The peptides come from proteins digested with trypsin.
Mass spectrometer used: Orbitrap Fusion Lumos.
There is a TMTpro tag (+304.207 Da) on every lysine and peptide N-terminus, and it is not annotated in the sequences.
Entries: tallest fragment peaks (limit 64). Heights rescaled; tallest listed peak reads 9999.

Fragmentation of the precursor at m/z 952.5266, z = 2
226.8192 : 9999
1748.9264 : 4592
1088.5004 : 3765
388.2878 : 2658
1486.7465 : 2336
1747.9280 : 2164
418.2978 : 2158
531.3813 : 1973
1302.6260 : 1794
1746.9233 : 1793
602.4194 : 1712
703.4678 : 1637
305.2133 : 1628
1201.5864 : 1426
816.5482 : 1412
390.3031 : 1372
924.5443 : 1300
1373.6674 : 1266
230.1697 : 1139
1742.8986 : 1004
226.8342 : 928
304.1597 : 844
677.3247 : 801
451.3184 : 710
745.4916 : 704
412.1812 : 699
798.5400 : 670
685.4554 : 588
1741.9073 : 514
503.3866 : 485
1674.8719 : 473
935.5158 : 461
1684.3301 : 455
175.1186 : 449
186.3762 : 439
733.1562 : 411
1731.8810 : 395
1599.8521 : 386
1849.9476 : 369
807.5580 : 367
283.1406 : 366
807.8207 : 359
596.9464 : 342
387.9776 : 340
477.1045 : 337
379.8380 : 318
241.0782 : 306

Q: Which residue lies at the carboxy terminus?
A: It is arginine (R).

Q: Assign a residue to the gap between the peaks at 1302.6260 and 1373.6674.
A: Gap: 71.0414 | Match: alanine (A) | Residue mass: 71.0371

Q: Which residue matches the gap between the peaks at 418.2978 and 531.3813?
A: The gap comes to 113.0835. The residue that fits is leucine or isoleucine (L/I), residue mass 113.0841.

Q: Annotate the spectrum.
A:
y1+ 175.1186
int(PAN) 283.1406
y2+ 304.1597
whole tag 305.2133
a1+ 390.3031
int(PANE) 412.1812
b1+ 418.2978
a2+ 503.3866
b2+ 531.3813
b3+ 602.4194
y5+ 677.3247
b4-H2O+ 685.4554
b4+ 703.4678
b5-H2O+ 798.5400
b5+ 816.5482
y9+ 1088.5004
y10+ 1201.5864
y11+ 1302.6260
y12+ 1373.6674
y13+ 1486.7465

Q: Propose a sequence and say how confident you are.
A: LLATLPANEMLEER
Probability: 99%
Close rivals: none found

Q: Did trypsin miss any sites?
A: The peptide contains none.

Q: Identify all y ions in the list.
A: y1, y2, y5, y9, y10, y11, y12 and y13.